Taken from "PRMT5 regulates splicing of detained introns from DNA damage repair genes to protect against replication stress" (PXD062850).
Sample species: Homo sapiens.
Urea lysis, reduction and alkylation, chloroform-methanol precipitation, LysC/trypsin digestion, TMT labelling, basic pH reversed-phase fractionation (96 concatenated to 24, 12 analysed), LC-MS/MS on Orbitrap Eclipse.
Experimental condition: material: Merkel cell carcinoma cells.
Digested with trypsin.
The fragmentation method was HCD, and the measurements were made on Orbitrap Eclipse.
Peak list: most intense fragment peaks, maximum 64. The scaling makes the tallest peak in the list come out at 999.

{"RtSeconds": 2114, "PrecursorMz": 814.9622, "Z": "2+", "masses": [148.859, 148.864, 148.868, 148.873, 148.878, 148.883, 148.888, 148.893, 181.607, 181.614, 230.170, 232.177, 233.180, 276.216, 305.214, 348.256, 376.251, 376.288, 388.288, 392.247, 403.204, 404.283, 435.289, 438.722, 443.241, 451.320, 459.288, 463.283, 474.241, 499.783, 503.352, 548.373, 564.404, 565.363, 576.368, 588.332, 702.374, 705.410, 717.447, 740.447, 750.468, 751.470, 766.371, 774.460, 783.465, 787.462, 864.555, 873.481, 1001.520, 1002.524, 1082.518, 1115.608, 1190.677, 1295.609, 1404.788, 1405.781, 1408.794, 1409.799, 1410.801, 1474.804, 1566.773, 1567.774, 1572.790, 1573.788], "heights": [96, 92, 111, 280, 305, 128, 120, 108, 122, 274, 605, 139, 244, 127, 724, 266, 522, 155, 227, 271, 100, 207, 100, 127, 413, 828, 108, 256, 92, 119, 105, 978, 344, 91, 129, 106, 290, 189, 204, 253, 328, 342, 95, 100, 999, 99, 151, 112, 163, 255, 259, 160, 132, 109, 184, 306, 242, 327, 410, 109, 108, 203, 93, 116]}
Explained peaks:
ion	m/z
cleaved tag	305.214
a1	348.256
b1	376.251
y1	451.320
b2-CH4SO	459.288
y2	564.404
b3-CH4SO	588.332
b4-CH4SO	702.374
y4	750.468
b4	766.371
b7-CH4SO	1001.520
Peptide call: (tmtpro)-AM(ox)ENIGELK(tmtpro), 0.99
Mods: a TMTpro tag on the N-terminus, oxidation on M2 and a TMTpro tag on K9
Theoretical neutral mass: 1627.9100 Da
Matched intensity: 25%
Bonds covered: 5 of 8
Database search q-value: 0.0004
Protein's organism: Homo sapiens